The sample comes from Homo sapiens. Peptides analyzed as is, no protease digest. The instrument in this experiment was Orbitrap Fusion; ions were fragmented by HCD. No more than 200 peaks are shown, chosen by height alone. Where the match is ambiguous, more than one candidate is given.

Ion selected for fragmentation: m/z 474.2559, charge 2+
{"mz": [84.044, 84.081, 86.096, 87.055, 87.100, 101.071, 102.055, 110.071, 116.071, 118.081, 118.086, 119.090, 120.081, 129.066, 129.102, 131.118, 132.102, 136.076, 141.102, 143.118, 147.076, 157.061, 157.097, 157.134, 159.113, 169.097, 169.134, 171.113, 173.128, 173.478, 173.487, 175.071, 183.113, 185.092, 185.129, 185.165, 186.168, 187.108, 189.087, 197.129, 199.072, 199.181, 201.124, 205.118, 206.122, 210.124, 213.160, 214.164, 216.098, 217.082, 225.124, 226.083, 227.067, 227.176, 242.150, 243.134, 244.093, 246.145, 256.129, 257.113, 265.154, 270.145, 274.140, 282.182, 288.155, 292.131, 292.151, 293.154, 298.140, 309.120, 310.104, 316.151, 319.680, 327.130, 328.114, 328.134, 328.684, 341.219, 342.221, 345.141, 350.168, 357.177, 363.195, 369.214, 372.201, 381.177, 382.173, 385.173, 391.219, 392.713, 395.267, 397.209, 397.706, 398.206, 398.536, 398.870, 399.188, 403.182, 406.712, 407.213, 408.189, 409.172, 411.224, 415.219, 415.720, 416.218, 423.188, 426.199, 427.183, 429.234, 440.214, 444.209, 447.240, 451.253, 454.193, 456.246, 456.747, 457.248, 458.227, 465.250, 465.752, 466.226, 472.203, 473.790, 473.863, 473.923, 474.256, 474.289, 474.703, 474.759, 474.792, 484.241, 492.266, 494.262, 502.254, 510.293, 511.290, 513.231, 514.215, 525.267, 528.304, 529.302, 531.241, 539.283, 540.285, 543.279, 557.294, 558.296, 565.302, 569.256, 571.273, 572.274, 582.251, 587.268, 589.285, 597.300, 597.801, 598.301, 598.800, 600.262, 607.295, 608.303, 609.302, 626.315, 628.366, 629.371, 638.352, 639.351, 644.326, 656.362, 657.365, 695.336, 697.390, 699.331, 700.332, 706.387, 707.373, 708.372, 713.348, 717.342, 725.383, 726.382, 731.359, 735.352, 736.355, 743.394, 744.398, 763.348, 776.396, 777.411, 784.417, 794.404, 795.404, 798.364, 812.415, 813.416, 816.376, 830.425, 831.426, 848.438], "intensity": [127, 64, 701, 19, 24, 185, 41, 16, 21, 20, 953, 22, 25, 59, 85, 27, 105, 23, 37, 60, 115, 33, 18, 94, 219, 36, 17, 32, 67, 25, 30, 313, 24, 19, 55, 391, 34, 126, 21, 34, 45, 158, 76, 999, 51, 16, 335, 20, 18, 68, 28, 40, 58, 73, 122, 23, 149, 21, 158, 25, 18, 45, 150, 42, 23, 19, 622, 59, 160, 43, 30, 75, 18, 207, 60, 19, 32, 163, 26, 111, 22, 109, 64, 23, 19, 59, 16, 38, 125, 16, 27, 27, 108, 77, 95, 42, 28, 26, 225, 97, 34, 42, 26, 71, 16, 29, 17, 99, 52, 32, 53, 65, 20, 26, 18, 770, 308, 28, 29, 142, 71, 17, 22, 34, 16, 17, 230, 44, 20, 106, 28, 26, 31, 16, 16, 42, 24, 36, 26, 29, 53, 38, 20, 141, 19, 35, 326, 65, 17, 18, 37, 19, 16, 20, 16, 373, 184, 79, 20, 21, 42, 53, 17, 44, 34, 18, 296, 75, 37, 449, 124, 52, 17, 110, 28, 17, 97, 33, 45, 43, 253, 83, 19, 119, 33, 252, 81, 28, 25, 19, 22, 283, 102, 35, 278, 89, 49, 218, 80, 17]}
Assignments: y1 at 118.086, y2 at 205.118, y3 at 292.151, y4 at 391.219, y5 at 492.266, y6 at 607.295, y7 at 735.352, y8 at 848.438, b2 at 213.160, b3 at 341.219, b4 at 456.246, b5 at 557.294, b6 at 656.362, b7 at 743.394, b8 at 830.425, y2-H2O at 187.108, y3-H2O at 274.140, y6-H2O at 589.285, y7-H2O at 717.342, b5-H2O at 539.283, b6-H2O at 638.352, b7-H2O at 725.383, b8-H2O at 812.415, a2 at 185.165, a5 at 529.302, a6 at 628.366, precursor-H2O 2+ at 465.250, precursor 2+ at 474.256, int SS-CO at 147.076, int SS-H2O at 157.061, int TV-CO at 173.128, int SS at 175.071, int TV-H2O at 183.113, int DT-CO at 189.087, int DT-H2O at 199.072, int TV at 201.124, int QD-CO at 216.098, int DT at 217.082, int LQ at 242.150, int QD at 244.093, int TVS-H2O at 270.145, int TVS at 288.155, int DTV-H2O at 298.140, int DTV at 316.151, int QDT-H2O at 327.130, int QDT at 345.141, int LQD at 357.177, int DTVS at 403.182, int QDTV at 444.209, int LQDT at 458.227, imm. Q-NH3 at 84.044, imm. L/I at 86.096, imm. Q at 101.071, imm. L/I iso1 at 87.100, y1 iso1 at 119.090, a2 iso1 at 186.168, y2 iso1 at 206.122, b2 iso1 at 214.164, y3 iso1 at 293.154, int QDT-H2O iso1 at 328.134, b3 iso1 at 342.221, b4 iso1 at 457.248, precursor-H2O 2+ iso1 at 465.752, precursor 2+ iso1 at 474.759, b5-H2O iso1 at 540.285, b5 iso1 at 558.296, a6 iso1 at 629.371, b6-H2O iso1 at 639.351, b6 iso1 at 657.365, b7-H2O iso1 at 726.382, y7 iso1 at 736.355, b7 iso1 at 744.398, b8-H2O iso1 at 813.416, b8 iso1 at 831.426
First choice: VLQDTVSSV - 99%
Calculated monoisotopic mass: 946.4971 Da; Mass error: +0.1 ppm; Bond coverage: 8 of 8; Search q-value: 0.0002; From protein: Zinc finger MYM-type protein 1 (ZMYM1, Q5SVZ6); Observed mass: 946.497 Da; Stretches of unproven order: none
Apparently also in the isolation window: ALTEGDTQL/2 at m/z 474.24, with y1 at 132.102, b2 at 185.129, b4 at 415.219, b6 at 587.268, y7 at 763.348, b8 at 816.376